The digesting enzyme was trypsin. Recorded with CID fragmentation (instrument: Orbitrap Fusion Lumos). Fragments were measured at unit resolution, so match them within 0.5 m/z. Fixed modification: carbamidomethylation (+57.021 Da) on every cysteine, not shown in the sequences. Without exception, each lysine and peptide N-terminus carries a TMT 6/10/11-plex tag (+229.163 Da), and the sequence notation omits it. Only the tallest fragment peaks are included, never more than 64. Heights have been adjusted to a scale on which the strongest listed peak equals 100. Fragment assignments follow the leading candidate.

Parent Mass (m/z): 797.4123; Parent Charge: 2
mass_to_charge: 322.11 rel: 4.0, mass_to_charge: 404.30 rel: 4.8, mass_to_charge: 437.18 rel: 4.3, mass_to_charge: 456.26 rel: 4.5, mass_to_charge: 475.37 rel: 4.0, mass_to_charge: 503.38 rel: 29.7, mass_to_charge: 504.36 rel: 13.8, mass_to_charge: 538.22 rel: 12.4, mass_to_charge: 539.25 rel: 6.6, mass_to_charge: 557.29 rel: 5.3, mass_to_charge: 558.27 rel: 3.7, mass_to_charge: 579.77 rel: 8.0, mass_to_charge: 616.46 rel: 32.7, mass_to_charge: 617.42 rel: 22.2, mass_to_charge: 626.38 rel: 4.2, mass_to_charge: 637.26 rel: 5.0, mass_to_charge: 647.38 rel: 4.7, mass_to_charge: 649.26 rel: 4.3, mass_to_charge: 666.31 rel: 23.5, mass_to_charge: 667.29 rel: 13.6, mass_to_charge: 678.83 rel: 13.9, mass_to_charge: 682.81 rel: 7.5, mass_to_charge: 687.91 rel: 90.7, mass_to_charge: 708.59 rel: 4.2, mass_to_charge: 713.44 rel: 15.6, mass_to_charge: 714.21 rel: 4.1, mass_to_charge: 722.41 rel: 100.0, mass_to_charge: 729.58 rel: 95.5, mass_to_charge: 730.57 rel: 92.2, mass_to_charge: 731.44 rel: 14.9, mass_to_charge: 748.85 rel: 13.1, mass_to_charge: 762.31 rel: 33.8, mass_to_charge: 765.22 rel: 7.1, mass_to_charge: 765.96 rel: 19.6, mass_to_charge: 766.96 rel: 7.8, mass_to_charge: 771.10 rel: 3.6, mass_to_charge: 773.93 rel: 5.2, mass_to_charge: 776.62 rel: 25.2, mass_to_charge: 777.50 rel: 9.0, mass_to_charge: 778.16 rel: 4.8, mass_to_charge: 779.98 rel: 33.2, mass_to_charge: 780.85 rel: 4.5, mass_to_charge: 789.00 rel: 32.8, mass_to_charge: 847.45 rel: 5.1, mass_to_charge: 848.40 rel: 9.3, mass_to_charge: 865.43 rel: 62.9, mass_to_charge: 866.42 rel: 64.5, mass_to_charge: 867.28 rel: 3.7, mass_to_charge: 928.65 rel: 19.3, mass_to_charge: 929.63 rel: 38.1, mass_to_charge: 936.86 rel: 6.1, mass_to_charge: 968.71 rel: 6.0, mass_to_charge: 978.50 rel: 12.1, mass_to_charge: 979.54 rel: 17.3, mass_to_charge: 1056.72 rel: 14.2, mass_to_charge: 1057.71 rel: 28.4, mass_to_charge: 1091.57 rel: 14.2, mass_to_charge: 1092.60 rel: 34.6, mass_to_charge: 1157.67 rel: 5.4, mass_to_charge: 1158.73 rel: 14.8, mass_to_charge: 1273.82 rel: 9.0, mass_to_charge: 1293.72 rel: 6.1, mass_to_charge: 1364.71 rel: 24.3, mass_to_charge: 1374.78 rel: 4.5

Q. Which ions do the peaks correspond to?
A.
y(3)	322.11
y(4)	437.18
y(5)	538.22
y(6)	666.31
y(8)	865.43
y(9)	978.50
y(10)	1091.57
b(2)	404.30
b(3)	503.38
b(4)	616.46
b(5)	729.58
b(7)	928.65
b(8)	1056.72
b(9)	1157.67
y(6)-NH3	649.26
y(8)-H2O	847.45
y(8)-NH3	848.40
a(3)	475.37

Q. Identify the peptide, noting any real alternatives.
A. SSVLIAQQTDTSD (confidence 99%)

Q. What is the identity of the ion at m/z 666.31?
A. The ion y(6) gives the peak at m/z 666.31; it corresponds to the last 6 residues (QTDTSD), charge 1+.

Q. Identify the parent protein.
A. Ran GTPase-activating protein 1 (RANGAP1, P46060), residues 453 to 465.

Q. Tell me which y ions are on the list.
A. y3, y4, y5, y6, y8, y9 and y10.

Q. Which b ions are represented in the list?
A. b2, b3, b4, b5, b7, b8 and b9.